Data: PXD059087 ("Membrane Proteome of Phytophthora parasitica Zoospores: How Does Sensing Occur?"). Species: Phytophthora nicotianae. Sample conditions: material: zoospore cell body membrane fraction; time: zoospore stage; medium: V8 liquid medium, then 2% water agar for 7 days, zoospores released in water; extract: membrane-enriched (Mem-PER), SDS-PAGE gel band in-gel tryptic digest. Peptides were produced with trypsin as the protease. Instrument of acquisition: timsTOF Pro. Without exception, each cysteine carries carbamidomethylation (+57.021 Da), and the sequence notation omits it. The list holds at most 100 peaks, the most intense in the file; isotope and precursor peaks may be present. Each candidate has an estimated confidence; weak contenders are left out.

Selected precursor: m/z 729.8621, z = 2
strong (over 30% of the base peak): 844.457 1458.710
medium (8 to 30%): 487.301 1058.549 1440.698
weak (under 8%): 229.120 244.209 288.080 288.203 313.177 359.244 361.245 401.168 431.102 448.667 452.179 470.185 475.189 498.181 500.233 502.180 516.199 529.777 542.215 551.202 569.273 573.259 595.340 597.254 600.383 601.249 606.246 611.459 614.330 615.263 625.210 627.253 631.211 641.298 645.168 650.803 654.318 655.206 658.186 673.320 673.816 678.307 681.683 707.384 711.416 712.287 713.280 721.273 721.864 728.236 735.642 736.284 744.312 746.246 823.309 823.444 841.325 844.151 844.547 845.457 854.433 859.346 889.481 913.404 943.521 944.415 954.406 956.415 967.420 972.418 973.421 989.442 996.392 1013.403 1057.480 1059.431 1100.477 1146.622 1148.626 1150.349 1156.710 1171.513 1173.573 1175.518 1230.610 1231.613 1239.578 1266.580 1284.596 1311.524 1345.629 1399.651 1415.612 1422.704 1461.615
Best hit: LDGDDVDEIQAIR [0.99]
PTMs: none | Formula: C60H99N17O25 | Theoretical neutral mass: 1457.6998 Da | Precursor mass error: +6.7 ppm | Intensity explained: 74% | Backbone bonds with an ion: 11 of 12 | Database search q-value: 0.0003 | Measured neutral mass: 1457.710 Da
Peak assignments: 229.12 [b2+]; 288.20 [y2+]; 359.24 [y3+]; 401.17 [b4+]; 487.30 [y4+]; 498.18 [b5-H2O+]; 516.20 [b5+]; 529.78 [y9++]; 597.25 [b6-H2O+]; 600.38 [y5+]; 615.26 [b6+]; 673.32 [y12++]; 711.42 [y6-H2O+]; 712.29 [b7-H2O+]; 841.33 [b8-H2O+]; 844.46 [y7+]; 845.46 [y7+ isotope]; 859.35 [b8+]; 943.52 [y8+]; 954.41 [b9-H2O+]; 972.42 [b9+]; 973.42 [b9+ isotope]; 1058.55 [y9+]; 1100.48 [b10+]; 1171.51 [b11+]; 1173.57 [y10+]; 1230.61 [y11+]; 1231.61 [y11+ isotope]; 1266.58 [b12-H2O+]; 1284.60 [b12+]; 1345.63 [y12+]; 1458.71 [p+]